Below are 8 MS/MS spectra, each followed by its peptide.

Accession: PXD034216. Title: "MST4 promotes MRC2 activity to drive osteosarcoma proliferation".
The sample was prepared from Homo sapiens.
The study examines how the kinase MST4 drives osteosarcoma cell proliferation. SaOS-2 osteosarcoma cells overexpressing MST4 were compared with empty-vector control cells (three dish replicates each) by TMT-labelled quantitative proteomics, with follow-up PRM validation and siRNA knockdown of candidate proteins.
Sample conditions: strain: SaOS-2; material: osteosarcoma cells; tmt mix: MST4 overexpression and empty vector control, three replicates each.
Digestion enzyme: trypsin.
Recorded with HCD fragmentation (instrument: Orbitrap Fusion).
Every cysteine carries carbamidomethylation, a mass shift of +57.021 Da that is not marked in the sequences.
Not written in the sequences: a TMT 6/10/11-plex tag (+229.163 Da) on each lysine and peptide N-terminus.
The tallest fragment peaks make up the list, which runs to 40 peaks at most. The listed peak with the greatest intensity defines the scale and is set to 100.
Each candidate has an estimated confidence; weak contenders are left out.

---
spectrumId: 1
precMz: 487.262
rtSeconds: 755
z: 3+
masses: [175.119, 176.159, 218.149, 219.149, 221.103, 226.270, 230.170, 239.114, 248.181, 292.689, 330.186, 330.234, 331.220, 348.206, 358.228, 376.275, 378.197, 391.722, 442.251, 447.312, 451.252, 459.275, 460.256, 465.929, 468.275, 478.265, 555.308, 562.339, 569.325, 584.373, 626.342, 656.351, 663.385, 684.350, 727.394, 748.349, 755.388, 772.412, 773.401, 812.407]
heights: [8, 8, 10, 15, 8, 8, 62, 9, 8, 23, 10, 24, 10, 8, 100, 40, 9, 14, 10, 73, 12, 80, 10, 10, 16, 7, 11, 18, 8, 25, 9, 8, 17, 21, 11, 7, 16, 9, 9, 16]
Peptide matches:
#1 QM(ox)NEQHAK 99%
Backbone bonds with an ion: 6 of 7
Marked peaks:
mz,ion
230.170,intact tag
292.689,y3++
330.234,a1
348.206,y4-NH3++
358.228,b1
376.275,y1
447.312,y2
465.929,precursor-CH4SO+++
478.265,y6++
555.308,b3-CH4SO
584.373,y3
684.350,b4-CH4SO
748.349,b4
812.407,b5-CH4SO

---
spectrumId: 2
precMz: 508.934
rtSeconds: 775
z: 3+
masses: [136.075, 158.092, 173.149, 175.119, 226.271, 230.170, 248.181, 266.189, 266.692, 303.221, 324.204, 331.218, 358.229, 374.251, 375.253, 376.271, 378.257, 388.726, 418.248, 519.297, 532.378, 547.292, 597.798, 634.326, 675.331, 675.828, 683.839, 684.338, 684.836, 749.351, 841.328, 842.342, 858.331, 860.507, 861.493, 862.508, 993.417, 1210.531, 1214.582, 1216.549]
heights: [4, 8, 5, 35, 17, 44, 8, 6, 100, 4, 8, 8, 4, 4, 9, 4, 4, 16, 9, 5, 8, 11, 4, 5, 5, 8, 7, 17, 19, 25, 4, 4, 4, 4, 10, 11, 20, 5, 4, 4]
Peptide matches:
#1 TSESDEDKR 99%
Backbone bonds with an ion: 8 of 8
Marked peaks:
mz,ion
158.092,y1-NH3
175.119,y1
230.170,intact tag
266.692,y2++
303.221,a1
324.204,y3++
331.218,b1
388.726,y4++
418.248,b2
519.297,a3
532.378,y2
547.292,b3
597.798,y8++
634.326,b4
749.351,b5
993.417,b7

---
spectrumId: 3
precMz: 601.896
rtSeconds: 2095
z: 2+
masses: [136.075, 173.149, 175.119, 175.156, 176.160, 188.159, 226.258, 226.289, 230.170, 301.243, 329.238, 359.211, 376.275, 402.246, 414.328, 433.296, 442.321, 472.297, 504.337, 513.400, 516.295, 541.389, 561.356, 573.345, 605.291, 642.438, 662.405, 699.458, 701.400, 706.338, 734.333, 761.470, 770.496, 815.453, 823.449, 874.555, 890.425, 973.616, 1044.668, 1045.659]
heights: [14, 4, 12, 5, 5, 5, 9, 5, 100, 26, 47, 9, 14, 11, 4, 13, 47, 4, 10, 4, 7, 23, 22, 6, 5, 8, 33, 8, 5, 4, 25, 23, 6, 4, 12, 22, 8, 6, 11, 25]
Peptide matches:
#1 VLVTGAGK 99%
Backbone bonds with an ion: 7 of 7
Marked peaks:
mz,ion
230.170,intact tag
301.243,a1
329.238,b1
376.275,y1
414.328,a2
433.296,y2
442.321,b2
504.337,y3
513.400,a3
541.389,b3
561.356,y4
642.438,b4
662.405,y5
699.458,b5
761.470,y6
770.496,b6
874.555,y7

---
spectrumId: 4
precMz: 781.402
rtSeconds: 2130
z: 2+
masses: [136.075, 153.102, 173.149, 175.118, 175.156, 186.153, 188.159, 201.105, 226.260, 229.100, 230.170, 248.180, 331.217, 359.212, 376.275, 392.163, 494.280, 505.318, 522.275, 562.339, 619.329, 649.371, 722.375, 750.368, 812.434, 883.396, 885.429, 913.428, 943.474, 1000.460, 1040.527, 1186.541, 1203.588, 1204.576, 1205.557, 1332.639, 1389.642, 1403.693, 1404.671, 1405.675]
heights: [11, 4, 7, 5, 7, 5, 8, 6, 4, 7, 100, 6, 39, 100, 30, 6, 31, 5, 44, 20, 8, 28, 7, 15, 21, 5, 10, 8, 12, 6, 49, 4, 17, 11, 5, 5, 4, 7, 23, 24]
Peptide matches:
#1 EYPMYSGEK 99%
Backbone bonds with an ion: 8 of 8
Marked peaks:
mz,ion
136.075,immonium Y
201.105,int PM-CO
229.100,int PM
230.170,intact tag
331.217,a1
359.212,b1
376.275,y1
392.163,int YPM
494.280,a2
505.318,y2
522.275,b2
562.339,y3
619.329,b3
649.371,y4
722.375,a4
750.368,b4
812.434,y5
913.428,b5
943.474,y6
1000.460,b6
1040.527,y7
1203.588,y8

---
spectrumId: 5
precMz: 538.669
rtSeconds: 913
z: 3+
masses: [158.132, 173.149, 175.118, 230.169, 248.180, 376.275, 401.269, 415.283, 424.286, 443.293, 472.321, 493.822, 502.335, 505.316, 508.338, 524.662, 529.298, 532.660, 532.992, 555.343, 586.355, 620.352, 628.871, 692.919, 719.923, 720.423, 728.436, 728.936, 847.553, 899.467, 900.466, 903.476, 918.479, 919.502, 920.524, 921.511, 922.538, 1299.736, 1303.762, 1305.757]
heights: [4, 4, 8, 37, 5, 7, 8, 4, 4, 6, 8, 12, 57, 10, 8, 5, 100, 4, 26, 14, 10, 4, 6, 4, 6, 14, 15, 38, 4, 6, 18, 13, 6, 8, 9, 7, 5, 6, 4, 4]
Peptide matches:
#1 GRPPKDEK 98%
Backbone bonds with an ion: 3 of 7
Marked peaks:
mz,ion
230.169,intact tag
376.275,y1
443.293,b2
505.316,y2
532.660,precursor-H2O+++
532.992,precursor-NH3+++
555.343,b6++
586.355,y6++

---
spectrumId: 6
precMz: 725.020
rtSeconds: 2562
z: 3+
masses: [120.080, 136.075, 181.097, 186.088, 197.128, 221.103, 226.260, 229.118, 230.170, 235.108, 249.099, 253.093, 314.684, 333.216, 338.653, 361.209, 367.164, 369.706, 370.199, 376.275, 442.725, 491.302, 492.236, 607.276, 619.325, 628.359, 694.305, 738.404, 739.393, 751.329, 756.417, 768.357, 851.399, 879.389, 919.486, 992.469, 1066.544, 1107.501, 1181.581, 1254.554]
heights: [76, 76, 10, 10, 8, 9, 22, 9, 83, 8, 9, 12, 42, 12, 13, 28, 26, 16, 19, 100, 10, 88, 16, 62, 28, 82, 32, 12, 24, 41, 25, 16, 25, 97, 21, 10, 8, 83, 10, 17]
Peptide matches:
#1 MMDSGQIDFYQHDK 99%
Backbone bonds with an ion: 12 of 13
Marked peaks:
mz,ion
120.080,immonium F
136.075,immonium Y
186.088,int GQ
229.118,int ID
230.170,intact tag
253.093,int HD
314.684,y3++
333.216,a1
361.209,b1
369.706,y4-H2O++
370.199,y4-NH3++
376.275,y1
491.302,y2
607.276,b3
628.359,y3
694.305,b4
738.404,y4-H2O
739.393,y4-NH3
751.329,b5
756.417,y4
879.389,b6
919.486,y5
992.469,b7
1066.544,y6
1107.501,b8
1181.581,y7
1254.554,b9

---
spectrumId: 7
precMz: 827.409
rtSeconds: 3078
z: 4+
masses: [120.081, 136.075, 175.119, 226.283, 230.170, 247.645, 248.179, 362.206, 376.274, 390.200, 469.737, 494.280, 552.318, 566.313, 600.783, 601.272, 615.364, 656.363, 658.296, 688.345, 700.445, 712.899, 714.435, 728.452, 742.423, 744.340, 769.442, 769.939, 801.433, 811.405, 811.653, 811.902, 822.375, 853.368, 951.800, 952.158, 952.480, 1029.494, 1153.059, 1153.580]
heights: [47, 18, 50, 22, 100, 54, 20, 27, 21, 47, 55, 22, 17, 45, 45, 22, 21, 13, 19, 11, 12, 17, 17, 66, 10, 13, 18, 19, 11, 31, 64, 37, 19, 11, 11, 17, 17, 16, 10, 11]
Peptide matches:
#1 CPEGTKPM(ox)LIFAGDDFDVTEDYRR 90%
Backbone bonds with an ion: 8 of 23
Marked peaks:
mz,ion
120.081,immonium F
136.075,immonium Y
175.119,y1
230.170,intact tag
247.645,y3++
362.206,a1
390.200,b1
469.737,y7++
494.280,y3
566.313,b6++
600.783,y9++
658.296,y10++
742.423,int PEGTK
801.433,b10++
811.405,precursor-CH4SO++++
811.653,precursor-CH4SO++++ isotope
811.902,precursor-CH4SO++++ 2nd isotope
822.375,y6-NH3
853.368,y14++

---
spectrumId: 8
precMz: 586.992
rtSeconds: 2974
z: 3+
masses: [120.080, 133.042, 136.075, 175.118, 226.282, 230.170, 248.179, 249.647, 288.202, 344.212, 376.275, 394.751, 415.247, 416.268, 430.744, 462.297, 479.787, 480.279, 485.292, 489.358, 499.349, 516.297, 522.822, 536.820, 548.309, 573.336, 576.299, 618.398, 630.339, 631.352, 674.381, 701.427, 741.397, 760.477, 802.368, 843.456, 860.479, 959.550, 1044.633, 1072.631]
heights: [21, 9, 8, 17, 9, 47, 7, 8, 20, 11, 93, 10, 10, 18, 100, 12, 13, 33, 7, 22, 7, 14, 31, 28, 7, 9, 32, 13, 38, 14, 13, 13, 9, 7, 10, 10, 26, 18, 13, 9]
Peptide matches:
#1 SVCPPTTLTGVLER 90%
Backbone bonds with an ion: 5 of 13
Marked peaks:
mz,ion
133.042,immonium C(cam)
175.118,y1
230.170,intact tag
416.268,b2
548.309,a3
573.336,y5
576.299,b3
674.381,y6